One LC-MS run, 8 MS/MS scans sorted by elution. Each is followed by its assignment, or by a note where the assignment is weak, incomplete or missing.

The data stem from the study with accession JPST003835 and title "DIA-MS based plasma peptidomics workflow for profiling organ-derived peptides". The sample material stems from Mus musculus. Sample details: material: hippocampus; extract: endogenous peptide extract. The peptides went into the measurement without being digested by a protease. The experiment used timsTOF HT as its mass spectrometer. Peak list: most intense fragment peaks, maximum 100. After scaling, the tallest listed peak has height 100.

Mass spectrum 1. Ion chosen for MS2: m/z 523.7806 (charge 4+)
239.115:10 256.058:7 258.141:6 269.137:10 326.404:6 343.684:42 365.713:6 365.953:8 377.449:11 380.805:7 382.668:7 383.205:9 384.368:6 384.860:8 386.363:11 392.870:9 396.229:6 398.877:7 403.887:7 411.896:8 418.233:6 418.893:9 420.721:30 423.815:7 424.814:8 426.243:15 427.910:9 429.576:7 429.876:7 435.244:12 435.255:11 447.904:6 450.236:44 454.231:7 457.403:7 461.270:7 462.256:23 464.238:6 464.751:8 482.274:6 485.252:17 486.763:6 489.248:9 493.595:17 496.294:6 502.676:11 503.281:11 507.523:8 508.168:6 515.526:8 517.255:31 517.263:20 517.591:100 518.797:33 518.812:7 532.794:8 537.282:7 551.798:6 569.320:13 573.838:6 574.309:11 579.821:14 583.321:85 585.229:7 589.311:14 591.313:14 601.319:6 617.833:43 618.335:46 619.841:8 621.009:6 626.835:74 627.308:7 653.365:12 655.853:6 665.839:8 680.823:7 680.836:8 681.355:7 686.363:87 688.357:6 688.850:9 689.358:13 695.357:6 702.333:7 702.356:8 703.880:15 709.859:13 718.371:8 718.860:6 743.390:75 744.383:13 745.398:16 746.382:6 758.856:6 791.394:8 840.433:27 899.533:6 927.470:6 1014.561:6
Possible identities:
- THTLTRVNLESPGPERVW | 0.90
Mass error: +3.4 ppm; Taxon: Mus musculus; Measured neutral mass: 2091.093 Da
Identified fragments:
239.115	b_2
343.684	y_5(2+)
383.205	internal PER
396.229	b_7-H2O(2+)
418.233	b_11(3+)
420.721	y_7(2+)
462.256	b_8(2+)
464.238	y_8(2+)
482.274	internal PERV
518.797	b_9(2+)
537.282	internal PGPER
574.309	b_10-H2O(2+)
583.321	b_10(2+)
589.311	y_4
617.833	b_11-H2O(2+)
618.335	b_11-NH3(2+)
626.835	b_11(2+)
686.363	y_5
695.357	b_13-NH3(2+)
703.880	b_13(2+)
743.390	y_6
840.433	y_7
927.470	y_8

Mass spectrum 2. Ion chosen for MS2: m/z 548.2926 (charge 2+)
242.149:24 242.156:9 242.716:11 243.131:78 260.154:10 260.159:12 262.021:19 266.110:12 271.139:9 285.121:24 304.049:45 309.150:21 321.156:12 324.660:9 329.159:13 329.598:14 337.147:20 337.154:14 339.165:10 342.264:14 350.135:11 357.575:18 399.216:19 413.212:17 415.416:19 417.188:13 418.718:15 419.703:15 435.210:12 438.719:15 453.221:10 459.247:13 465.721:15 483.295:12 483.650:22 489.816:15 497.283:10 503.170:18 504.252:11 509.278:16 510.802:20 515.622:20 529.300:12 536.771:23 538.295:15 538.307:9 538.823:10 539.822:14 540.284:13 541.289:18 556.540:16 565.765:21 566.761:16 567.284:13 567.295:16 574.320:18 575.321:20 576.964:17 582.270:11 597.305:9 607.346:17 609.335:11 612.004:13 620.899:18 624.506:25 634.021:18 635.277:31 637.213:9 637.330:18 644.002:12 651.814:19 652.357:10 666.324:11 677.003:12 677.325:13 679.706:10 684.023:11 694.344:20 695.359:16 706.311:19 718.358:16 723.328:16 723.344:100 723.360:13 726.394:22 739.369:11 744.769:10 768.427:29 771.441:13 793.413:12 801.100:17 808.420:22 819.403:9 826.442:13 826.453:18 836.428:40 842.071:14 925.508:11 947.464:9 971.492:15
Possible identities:
- AAQGPPSGGLQL | 0.99
Mass error: -1.3 ppm; Taxon: Mus musculus; Measured neutral mass: 1094.571 Da
Identified fragments:
242.149	y_2-H2O
243.131	y_2-NH3
260.159	y_2
271.139	b_3
339.165	internal GPPS
504.252	b_6-H2O
574.320	y_6
666.324	b_8
706.311	b_9-NH3
723.344	b_9
768.427	y_8
808.420	y_9-NH3
819.403	b_10-NH3
836.428	b_10
947.464	b_11-NH3

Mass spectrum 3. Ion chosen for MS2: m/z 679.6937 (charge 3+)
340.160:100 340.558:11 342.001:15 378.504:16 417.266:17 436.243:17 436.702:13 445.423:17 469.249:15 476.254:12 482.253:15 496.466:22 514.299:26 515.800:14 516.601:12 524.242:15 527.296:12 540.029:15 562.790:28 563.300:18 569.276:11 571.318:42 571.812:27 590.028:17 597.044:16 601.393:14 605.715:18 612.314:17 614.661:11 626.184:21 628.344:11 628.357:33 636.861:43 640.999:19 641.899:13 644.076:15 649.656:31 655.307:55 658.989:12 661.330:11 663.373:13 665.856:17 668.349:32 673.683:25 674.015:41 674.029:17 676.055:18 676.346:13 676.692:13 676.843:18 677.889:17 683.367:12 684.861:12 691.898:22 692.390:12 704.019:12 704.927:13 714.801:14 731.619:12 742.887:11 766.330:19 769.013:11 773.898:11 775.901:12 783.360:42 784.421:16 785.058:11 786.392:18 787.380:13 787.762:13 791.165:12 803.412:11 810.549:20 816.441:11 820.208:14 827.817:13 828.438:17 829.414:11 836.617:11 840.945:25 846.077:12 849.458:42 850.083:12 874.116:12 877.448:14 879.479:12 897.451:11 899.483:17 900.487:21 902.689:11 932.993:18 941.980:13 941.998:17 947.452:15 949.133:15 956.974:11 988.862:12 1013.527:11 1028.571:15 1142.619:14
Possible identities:
- APSGRMSVLKNLQSLDPSH | 0.90
Mass error: +5.9 ppm; Taxon: Mus musculus; Measured neutral mass: 2036.059 Da
Identified fragments:
340.160	y_3
469.249	b_5
514.299	b_10(2+)
562.790	b_11-NH3(2+)
571.318	b_11(2+)
655.307	y_6
673.683	precursor-H2O(3+)
674.015	precursor-NH3(3+)
683.367	b_13-NH3(2+)
766.330	y_7-NH3
775.901	y_14-H2O(2+)
783.360	y_7
786.392	b_8
840.945	b_16-NH3(2+)
849.458	b_16(2+)
899.483	b_9
932.993	b_18-NH3(2+)

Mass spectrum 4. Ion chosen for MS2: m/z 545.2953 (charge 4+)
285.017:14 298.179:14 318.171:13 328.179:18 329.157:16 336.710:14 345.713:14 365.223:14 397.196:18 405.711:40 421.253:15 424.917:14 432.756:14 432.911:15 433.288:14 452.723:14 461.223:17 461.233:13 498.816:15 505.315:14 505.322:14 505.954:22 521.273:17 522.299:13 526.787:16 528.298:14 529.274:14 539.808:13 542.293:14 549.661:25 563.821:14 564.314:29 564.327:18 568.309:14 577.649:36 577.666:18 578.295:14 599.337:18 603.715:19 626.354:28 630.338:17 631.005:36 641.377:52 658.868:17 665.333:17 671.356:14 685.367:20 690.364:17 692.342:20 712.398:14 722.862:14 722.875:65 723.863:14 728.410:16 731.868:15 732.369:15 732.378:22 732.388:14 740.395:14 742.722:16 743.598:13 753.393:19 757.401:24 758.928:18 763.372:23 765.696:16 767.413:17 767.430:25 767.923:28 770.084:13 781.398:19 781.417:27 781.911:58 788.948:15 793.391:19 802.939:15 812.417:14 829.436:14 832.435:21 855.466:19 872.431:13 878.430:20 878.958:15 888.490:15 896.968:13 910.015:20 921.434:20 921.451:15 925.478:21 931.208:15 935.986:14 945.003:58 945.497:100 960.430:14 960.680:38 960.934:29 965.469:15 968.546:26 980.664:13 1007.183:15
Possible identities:
- ASSFKGNTQIYKHVIVDLSA | 0.90
Mass error: +1.8 ppm; Taxon: Mus musculus; Measured neutral mass: 2177.152 Da
Identified fragments:
397.196	b_8(2+)
461.223	b_9(2+)
521.273	b_5
528.298	internal YKHV
563.821	y_10-H2O(2+)
564.314	y_10-NH3(2+)
564.327	y_10-H2O(2+) iso1
578.295	b_6
599.337	y_6-H2O
630.338	b_17(3+)
692.342	b_7
722.875	b_13-H2O(2+)
731.868	b_13(2+)
732.369	b_13(2+) iso1
781.417	b_14(2+)
793.391	b_8
829.436	y_15(2+)
878.958	b_16-NH3(2+)
921.434	b_9
935.986	b_17-H2O(2+)
945.003	b_17(2+)
945.497	b_17(2+) iso1

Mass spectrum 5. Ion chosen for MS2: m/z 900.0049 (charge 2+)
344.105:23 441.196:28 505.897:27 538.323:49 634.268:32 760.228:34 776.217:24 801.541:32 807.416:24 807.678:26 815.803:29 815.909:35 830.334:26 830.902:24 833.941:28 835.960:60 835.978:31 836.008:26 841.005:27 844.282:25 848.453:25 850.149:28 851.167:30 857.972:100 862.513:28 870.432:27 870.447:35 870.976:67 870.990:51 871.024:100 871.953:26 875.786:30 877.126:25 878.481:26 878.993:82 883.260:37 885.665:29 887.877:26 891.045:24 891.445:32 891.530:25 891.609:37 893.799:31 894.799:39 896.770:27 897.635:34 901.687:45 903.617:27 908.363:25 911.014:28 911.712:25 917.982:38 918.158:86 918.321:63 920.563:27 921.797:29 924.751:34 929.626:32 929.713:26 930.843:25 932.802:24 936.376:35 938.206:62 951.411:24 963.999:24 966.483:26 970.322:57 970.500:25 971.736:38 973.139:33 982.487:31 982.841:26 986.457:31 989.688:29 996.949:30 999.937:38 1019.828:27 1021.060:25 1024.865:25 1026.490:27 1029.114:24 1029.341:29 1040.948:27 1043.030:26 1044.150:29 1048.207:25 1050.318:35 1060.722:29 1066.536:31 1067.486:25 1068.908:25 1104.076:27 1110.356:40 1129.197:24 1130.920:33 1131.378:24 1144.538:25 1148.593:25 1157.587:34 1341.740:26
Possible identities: none found
Measured neutral mass: 1797.995 Da

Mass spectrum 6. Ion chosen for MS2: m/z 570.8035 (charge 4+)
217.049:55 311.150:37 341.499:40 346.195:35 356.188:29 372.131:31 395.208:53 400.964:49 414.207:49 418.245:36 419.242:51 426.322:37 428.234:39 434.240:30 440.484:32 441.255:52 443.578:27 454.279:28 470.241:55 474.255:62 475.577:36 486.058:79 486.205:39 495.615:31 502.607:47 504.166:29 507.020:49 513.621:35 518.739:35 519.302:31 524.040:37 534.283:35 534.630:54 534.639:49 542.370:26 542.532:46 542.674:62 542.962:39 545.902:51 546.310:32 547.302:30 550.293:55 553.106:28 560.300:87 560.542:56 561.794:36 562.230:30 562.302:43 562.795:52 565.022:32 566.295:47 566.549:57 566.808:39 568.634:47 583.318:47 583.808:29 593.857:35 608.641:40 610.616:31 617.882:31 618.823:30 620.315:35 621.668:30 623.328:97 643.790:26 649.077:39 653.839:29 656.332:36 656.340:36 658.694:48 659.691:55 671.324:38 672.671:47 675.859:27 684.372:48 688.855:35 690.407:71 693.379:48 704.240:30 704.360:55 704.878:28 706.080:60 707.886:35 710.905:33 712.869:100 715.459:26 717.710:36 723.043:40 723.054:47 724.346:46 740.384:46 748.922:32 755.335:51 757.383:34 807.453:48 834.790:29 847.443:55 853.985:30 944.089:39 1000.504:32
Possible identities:
- [Acetyl]-AGSRLETVGSVFSRTRDLMR | 0.99
Mass error: +1.9 ppm; Taxon: Mus musculus; Measured neutral mass: 2279.185 Da
Identified fragments:
414.207	b_4
419.242	y_3
474.255	y_7(2+)
475.577	y_12(3+)
550.293	b_11(2+)
566.295	precursor-H2O(4+)
566.549	precursor-NH3(4+)
656.340	b_6
675.859	y_11-NH3(2+)
684.372	y_11(2+)
704.360	y_12-NH3(2+)
712.869	y_12(2+)
723.054	y_19(3+)
757.383	b_7
1000.504	b_10

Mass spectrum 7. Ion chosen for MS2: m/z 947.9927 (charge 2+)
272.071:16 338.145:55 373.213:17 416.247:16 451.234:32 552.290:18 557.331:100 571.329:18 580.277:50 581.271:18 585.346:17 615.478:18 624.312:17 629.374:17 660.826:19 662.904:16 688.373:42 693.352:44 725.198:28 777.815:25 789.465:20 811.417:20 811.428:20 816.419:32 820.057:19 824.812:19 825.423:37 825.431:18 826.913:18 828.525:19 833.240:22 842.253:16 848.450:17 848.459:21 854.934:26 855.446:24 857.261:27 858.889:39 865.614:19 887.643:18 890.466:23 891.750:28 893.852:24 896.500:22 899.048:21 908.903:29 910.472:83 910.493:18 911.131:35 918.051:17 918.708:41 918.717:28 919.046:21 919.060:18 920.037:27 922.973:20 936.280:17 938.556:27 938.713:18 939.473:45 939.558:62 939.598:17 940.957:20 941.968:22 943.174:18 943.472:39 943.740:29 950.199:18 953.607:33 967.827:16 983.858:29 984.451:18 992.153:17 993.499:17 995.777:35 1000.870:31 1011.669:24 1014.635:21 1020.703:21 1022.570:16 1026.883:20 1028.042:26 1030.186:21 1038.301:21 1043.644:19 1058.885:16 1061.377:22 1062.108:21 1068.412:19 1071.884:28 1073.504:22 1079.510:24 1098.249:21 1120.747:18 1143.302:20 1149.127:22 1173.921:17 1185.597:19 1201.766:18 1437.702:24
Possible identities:
- [Acetyl]-ASHLELNNGTKMPTLGLG | 0.99
Mass error: +4.7 ppm; Taxon: Mus musculus; Measured neutral mass: 1893.971 Da
Identified fragments:
338.145	b_3
451.234	b_4
557.331	y_6
580.277	b_5
660.826	b_12-H2O(2+)
688.373	y_7
693.352	b_6
816.419	b_15-H2O(2+)
825.423	b_15(2+)
910.472	b_17(2+)
939.473	precursor-NH3(2+)
1079.510	b_10
1185.597	y_12-NH3

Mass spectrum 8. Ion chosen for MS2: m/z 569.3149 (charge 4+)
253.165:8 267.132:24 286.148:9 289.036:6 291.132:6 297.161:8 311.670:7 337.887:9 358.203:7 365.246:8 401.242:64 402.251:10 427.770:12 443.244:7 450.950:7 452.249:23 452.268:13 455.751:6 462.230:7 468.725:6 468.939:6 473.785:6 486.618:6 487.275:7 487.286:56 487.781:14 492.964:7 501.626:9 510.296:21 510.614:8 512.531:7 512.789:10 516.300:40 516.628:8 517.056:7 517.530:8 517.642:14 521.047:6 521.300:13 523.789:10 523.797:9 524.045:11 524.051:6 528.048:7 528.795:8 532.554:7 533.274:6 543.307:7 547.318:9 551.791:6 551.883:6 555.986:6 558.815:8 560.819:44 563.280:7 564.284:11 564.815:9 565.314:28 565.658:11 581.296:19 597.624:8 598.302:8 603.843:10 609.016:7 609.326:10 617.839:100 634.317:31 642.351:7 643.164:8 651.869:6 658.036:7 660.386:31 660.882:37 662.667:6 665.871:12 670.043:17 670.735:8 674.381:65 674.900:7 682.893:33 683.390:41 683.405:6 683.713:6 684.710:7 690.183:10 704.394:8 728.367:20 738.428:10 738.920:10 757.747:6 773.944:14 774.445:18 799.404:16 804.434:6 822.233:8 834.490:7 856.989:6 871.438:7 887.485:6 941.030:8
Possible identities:
- LRRFLDTAFNLKAFEGKTF | 0.99
Mass error: -0.7 ppm; Taxon: Mus musculus; Measured neutral mass: 2273.230 Da
Identified fragments:
253.165	b_2-NH3
267.132	y_2
401.242	b_6(2+)
443.244	b_7-NH3(2+)
452.249	y_4
487.286	b_8(2+)
516.300	b_13(3+)
560.819	b_9(2+)
563.280	y_5-H2O
564.815	precursor-H2O(4+)
565.314	b_14(3+)
581.296	y_5
609.326	b_10-NH3(2+)
617.839	b_10(2+)
642.351	y_11-H2O(2+)
665.871	b_11-NH3(2+)
670.043	b_17(3+)
674.381	b_11(2+)
728.367	y_6
738.428	b_12(2+)
773.944	b_13(2+)
774.445	b_13(2+) iso1
799.404	y_7